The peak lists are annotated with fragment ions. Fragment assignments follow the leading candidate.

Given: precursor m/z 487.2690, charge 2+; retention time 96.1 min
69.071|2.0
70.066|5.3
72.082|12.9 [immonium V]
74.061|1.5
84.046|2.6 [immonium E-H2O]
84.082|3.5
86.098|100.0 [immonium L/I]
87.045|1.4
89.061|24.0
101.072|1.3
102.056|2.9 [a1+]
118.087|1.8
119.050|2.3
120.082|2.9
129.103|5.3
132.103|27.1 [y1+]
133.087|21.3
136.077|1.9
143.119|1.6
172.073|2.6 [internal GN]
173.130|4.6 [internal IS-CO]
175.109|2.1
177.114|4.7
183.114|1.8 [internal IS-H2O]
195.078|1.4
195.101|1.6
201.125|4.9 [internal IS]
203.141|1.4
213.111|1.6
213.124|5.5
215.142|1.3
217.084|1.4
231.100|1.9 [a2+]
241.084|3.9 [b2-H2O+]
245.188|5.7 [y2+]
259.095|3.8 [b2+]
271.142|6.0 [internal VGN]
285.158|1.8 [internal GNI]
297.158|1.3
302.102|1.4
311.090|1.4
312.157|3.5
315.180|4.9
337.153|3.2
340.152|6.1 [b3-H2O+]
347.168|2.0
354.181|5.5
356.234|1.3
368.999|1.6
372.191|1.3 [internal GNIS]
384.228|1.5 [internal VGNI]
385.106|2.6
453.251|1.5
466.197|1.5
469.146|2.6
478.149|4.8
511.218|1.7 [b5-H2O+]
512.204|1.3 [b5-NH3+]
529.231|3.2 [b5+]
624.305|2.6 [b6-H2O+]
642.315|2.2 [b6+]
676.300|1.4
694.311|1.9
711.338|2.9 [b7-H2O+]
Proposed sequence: EEVGNISIL
Confidence in the match: 99%
Competing matches: n/a
Calculated mass: 972.5128 Da
Precursor error: +10.9 ppm
Species: Homo sapiens
Order not fixed by the main ion series: V3-N5

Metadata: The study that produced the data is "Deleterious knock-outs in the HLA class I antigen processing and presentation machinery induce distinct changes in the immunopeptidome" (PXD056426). Organism(s): Homo sapiens. The sample: strain: HAP1; material: cultured cells; extract: HLA class I immunopeptides (W6/32 immunoprecipitation). Digestion: none; peptides measured without protease treatment. Spectra from Q Exactive HF, fragmentation method HCD.